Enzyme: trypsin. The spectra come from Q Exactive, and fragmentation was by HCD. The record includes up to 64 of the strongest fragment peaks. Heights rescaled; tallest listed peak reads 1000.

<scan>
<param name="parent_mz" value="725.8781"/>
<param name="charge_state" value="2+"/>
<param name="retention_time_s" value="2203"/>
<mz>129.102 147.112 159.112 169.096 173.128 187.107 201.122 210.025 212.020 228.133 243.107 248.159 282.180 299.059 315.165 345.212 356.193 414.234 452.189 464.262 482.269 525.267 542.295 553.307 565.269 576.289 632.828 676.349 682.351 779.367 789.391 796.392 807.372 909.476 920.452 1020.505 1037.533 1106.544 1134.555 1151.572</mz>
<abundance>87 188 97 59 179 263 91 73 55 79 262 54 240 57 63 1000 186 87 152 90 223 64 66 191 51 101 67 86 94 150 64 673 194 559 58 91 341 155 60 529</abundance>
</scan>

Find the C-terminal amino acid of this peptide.
K (lysine).

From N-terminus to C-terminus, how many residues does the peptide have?
The peptide has 13 residues.

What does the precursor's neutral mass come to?
Neutral mass = 2 × (m/z − 1.00728) = 1449.742 Da.

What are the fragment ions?
ion	m/z
y1 +K	147.112
y2 +T	248.159
y3 +P	345.212
y4 +H	482.269
y5 +A	553.307
y6 +E	682.351
y7 +N	796.392
y8 +I	909.476
y9 +Q	1037.533
y10 +N	1151.572
y10++	576.289
y11++ +I	632.828
y12++ +S	676.349
b2 +VS	187.107
b4 +IN	414.234
b5 +Q	542.295
b10	1106.544
y1-H2O	129.102
y4-H2O	464.262
y7-NH3	779.367
y9-NH3	1020.505
y10-NH3	1134.555
b2-H2O	169.096
b3-H2O	282.180
b5-NH3	525.267
a2	159.112
SI-CO internal	173.128
SI internal	201.122
IN internal	228.133
NQ internal	243.107
SIN internal	315.165
INQ internal	356.193
NEAH internal	452.189

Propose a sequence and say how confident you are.
#1 VSINQINEAHPTK, probability 90%

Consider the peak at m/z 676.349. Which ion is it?
m/z 676.349 is y12++: the last 12 residues (SINQINEAHPTK), charge 2+.

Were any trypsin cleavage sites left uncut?
There are none.

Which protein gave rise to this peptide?
Large ribosomal subunit protein eL20A (RPL20A, P0CX23), residues 59 to 71.